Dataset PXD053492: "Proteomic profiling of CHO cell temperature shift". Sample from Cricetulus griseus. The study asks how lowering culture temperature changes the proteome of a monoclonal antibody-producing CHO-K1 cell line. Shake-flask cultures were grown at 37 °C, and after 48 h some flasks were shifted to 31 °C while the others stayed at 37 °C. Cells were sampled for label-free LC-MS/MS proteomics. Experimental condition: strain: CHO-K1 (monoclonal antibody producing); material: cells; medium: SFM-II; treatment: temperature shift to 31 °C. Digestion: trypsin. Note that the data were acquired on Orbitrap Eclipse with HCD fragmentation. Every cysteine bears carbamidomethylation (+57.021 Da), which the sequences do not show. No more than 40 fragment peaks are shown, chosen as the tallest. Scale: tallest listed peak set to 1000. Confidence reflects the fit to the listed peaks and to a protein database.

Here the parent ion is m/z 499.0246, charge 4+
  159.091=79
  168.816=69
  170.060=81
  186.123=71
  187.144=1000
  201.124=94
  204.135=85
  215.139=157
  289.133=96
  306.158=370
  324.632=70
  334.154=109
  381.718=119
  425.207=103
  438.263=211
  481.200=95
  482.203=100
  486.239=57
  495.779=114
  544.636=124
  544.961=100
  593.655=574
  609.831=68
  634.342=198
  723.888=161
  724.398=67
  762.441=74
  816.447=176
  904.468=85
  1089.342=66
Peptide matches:
1. TLFGKDLLDDLKSELTGK (prob. 99%)
Mods: none
Monoisotopic mass: 1992.0779 Da
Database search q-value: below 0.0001
Measured neutral mass: 1992.069 Da
Stretches of unproven order: T1-L2, G4-L7, L8-D9, E14-T16, G17-K18
Peak assignments:
204.135	y2
634.342	y6
762.441	y7
381.718	y7^2+
438.263	y8^2+
495.779	y9^2+
609.831	y11^2+
816.447	y15^2+
544.636	y15^3+
593.655	y16^3+
215.139	b2
723.888	b13^2+
186.123	y2-H2O
201.124	y4-NH3^2+
187.144	a2